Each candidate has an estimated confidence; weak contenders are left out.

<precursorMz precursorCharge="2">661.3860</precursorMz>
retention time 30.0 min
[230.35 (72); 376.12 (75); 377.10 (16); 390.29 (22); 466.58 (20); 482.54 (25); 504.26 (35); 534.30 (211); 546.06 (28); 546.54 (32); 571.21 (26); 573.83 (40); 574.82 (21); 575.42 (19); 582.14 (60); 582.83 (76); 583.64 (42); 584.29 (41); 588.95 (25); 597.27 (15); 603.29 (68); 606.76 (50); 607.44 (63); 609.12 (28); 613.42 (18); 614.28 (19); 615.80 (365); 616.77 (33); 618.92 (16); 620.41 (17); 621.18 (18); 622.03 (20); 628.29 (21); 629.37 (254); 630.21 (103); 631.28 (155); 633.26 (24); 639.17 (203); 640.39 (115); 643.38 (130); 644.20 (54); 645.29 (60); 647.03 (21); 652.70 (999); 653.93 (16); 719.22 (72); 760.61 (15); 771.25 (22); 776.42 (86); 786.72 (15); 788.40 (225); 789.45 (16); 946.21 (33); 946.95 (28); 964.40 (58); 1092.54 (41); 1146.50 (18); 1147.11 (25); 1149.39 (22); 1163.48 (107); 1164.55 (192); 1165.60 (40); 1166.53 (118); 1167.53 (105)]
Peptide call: (+229.16)-C(+57.02)RLEGTK(+229.16) (75%); none of these (25%)
Precursor neutral mass: 1320.757 Da
Fragment matches:
652.70 → precursor-H2O²⁺
788.40 → b4
534.30 → y3
631.28 → a3
776.42 → y5
376.12 → y1
645.29 → y4-H2O
390.29 → b1
771.25 → b4-NH3
377.10 → y1+i
789.45 → b4+i

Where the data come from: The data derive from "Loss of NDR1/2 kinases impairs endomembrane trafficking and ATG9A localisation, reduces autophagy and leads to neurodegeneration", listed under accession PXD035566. Taxonomy: Mus musculus. The sample: strain: C57BL/6J background; material: hippocampus; time: postnatal day 20; extract: total proteome (phospho-enrichment flow-through), high-pH reversed-phase fraction; tmt mix: 5 control and 5 Ndr1/2 double knockout hippocampi; fraction: high-pH fraction 4. The peptides come from proteins digested with trypsin. Instrument: Orbitrap Eclipse, CID. Fragment masses are of low resolution, good to about 0.5 m/z.